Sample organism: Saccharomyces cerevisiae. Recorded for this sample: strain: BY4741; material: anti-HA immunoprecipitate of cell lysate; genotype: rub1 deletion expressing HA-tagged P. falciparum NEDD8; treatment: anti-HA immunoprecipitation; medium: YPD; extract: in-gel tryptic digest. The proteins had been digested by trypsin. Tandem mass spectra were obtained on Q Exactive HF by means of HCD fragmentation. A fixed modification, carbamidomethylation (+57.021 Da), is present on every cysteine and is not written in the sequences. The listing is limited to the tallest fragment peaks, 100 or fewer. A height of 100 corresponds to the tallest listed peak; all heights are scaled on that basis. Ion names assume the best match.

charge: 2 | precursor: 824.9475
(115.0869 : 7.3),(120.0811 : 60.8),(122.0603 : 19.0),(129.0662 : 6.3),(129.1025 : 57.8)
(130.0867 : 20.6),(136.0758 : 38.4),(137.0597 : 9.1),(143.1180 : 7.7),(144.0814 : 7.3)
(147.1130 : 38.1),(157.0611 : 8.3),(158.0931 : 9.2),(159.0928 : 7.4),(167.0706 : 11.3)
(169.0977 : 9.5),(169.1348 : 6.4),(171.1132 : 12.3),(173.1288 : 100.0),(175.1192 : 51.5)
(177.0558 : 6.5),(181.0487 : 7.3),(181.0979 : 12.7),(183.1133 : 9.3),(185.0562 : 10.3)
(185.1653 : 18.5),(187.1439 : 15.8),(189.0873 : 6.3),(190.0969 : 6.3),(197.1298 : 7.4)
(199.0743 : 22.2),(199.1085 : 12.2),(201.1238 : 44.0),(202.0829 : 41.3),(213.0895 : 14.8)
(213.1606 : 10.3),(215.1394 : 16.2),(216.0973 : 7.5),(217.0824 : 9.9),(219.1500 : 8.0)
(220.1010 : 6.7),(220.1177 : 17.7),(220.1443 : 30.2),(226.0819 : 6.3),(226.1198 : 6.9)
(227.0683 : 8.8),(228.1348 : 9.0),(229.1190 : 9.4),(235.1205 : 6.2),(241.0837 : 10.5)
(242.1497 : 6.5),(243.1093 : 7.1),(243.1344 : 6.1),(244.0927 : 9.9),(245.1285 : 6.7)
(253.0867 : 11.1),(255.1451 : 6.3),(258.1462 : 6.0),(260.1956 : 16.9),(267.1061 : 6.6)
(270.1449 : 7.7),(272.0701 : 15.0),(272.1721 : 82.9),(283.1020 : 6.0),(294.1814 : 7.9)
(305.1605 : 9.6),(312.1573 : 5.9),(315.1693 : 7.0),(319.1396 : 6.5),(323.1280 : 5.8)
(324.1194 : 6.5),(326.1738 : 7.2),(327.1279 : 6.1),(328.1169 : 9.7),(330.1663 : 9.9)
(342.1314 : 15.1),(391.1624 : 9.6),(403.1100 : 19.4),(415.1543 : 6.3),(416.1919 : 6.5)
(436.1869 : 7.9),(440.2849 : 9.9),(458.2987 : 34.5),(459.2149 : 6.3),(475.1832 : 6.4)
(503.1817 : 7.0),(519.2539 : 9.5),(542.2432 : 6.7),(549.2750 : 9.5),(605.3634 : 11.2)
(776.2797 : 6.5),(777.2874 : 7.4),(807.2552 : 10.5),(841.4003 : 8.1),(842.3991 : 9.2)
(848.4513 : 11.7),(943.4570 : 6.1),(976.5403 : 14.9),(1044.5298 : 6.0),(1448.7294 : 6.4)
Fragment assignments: 120.0811 imm. F | 129.1025 y1-H2O | 130.0867 y1-NH3 | 147.1130 y1 | 173.1288 a2 | 183.1133 b2-H2O | 201.1238 b2 | 260.1956 y2 | 312.1573 b3-H2O | 330.1663 b3 | 391.1624 int(NEF) | 440.2849 y4-H2O | 458.2987 y4 | 459.2149 b4 | 519.2539 int(KNEF) | 542.2432 b5-H2O | 605.3634 y5 | 848.4513 y7 | 976.5403 y8 | 1044.5298 b9
Possible peptides:
- TVEETIKNEFPTLK - almost certain, 99%
Mods: none
Molecular formula: C74H121N17O25
Precursor mass error: +5.1 ppm
Intensity explained: 34%
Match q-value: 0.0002
Protein match: 3-isopropylmalate dehydrogenase (LEU2, P04173)
Position in protein: 205-218
Measured neutral mass: 1647.880 Da